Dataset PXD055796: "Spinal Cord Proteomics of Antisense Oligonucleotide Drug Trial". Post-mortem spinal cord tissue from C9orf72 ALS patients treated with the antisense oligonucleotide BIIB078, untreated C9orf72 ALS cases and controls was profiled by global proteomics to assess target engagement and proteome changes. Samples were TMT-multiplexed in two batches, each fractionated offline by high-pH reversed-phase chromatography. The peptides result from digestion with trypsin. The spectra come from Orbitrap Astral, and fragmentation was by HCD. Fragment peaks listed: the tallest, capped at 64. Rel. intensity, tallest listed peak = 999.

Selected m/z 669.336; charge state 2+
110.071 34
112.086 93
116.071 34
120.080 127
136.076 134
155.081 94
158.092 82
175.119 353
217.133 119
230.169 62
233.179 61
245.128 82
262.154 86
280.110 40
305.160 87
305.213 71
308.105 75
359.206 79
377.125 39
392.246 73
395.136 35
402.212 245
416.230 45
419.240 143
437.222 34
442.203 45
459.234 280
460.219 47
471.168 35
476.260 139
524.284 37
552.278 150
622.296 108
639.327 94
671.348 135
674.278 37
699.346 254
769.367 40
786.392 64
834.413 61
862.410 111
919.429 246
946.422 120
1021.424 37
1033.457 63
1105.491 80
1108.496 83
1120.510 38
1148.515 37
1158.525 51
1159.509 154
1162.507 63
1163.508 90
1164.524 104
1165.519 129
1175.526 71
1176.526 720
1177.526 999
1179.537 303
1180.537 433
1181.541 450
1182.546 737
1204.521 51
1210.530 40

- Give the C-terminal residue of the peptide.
  Arginine, written R.

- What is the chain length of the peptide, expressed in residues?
  Its length is 8 residues.

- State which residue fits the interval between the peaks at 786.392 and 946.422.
  The gap is 160.030, which matches cysteine (C) with carbamidomethylation, residue mass 160.031.

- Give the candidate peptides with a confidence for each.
  (+304.21)-SC(+57.02)FYGPFR (99%)

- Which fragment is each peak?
  175.12 is y1, 419.24 is y3, 476.26 is y4, 639.33 is y5, 786.39 is y6, 946.42 is y7, 392.25 is b1, 552.28 is b2, 699.35 is b3, 862.41 is b4, 919.43 is b5, 158.09 is y1-NH3, 305.16 is y2-NH3, 402.21 is y3-NH3, 459.23 is y4-NH3, 622.30 is y5-NH3, 769.37 is y6-NH3, 524.28 is a2, 671.35 is a3, 834.41 is a4, 471.17 is internal-C(+57.02)FY, 112.09 is imm R-NH3, 120.08 is imm F, 136.08 is imm Y, 305.21 is intact tag

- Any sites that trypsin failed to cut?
  None present.

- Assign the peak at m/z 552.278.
  The peak at m/z 552.278 is b2: the first 2 residues (SC), charge 1+.